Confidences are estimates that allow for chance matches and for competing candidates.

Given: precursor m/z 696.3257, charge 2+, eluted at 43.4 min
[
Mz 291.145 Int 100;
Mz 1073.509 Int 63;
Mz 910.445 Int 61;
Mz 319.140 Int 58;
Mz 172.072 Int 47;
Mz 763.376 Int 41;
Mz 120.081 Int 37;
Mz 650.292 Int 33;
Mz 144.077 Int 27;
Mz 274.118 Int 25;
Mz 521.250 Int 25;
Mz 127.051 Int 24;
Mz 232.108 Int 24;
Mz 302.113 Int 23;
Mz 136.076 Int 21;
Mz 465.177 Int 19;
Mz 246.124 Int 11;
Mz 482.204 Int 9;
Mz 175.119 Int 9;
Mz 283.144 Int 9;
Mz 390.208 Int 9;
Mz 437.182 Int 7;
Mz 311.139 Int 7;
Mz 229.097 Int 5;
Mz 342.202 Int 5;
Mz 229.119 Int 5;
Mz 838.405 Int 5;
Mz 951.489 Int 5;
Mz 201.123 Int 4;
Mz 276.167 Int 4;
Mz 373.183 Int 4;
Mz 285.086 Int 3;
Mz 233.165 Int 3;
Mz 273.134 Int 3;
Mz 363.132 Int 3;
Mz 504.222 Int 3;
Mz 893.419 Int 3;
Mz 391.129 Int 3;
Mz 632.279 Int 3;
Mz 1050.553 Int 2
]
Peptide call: [Carbamidomethyl]-NFYFLEMNTR (prob. 0.80); something else (prob. 0.20)
Observed mass: 1390.637 Da
Explained peaks: 120.081 is Imm-F; 136.076 is Imm-Y; 144.077 is a1; 172.072 is b1; 175.119 is y1; 276.167 is y2; 283.144 is int. FY-CO; 291.145 is a2; 302.113 is b2-NH3; 311.139 is int. FY; 319.140 is b2; 373.183 is y3-NH3; 390.208 is y3; 465.177 is b3-NH3; 482.204 is b3; 504.222 is y4-NH3; 521.250 is y4; 632.279 is y5-H2O; 650.292 is y5; 763.376 is y6; 893.419 is y7-NH3; 910.445 is y7; 1073.509 is y8

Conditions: Taxon: Homo sapiens. Sample conditions: strain: HepG2; material: cells; genotype: overexpression of Flag/SBP-tagged PHF2; extract: streptavidin affinity pull-down; treatment: bait: Flag/SBP-PHF2. The digesting enzyme was trypsin. MS instrument: Q Exactive | fragmentation: HCD.